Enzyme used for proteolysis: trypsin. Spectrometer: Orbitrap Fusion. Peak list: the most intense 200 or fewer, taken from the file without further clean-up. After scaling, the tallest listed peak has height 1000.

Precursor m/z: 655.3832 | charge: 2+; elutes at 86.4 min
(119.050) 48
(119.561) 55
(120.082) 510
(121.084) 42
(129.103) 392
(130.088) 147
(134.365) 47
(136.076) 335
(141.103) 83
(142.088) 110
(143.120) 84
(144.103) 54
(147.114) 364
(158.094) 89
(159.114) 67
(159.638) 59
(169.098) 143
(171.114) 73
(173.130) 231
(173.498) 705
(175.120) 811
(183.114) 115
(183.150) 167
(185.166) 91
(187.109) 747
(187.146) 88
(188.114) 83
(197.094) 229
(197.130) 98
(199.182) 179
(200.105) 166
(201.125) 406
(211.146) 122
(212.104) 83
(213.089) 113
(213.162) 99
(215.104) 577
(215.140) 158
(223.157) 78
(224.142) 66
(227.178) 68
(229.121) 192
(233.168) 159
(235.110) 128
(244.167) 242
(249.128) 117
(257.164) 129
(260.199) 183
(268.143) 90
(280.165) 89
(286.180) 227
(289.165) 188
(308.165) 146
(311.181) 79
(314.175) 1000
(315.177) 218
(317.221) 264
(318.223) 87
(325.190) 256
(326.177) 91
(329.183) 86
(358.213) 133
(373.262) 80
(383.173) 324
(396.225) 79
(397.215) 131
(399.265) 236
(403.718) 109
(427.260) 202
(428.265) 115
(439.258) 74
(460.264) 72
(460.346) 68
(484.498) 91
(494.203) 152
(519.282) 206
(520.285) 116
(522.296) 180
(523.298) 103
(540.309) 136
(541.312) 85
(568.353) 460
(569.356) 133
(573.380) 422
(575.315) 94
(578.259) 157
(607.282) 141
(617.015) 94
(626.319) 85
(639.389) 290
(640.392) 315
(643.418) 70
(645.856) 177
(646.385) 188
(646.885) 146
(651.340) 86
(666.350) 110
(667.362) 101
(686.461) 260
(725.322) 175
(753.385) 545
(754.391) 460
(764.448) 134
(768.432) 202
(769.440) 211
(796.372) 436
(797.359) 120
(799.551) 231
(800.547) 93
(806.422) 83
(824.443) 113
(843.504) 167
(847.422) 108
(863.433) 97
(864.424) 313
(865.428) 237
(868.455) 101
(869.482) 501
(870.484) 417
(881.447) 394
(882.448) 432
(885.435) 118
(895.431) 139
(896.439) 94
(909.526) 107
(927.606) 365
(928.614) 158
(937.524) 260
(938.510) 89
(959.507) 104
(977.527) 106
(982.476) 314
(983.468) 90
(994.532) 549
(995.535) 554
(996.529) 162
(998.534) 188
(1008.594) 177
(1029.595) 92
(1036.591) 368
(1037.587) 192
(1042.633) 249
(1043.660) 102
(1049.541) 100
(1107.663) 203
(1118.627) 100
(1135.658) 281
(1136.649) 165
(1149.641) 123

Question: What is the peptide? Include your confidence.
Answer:
* (-17.03)-QRDQLLSLVVR, probability 99%

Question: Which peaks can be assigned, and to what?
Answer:
  158.094 y1-17
  175.120 y1
  257.164 y2-17
  268.143 b2
  373.262 y3
  383.173 b3
  403.718 b7-18(2+)
  460.264 b8-18(2+)
  494.203 b4-17
  573.380 y5
  607.282 b5-17
  646.385 p-18(2+)
  646.885 p-18(2+) M+1
  686.461 y6
  799.551 y7
  806.422 b7-18
  824.443 b7
  909.526 a8
  927.606 y8
  928.614 y8 M+1
  937.524 b8
  1008.594 a9
  1036.591 b9
  1037.587 b9 M+1
  1042.633 y9
  1107.663 a10
  1118.627 b10-17
  1135.658 b10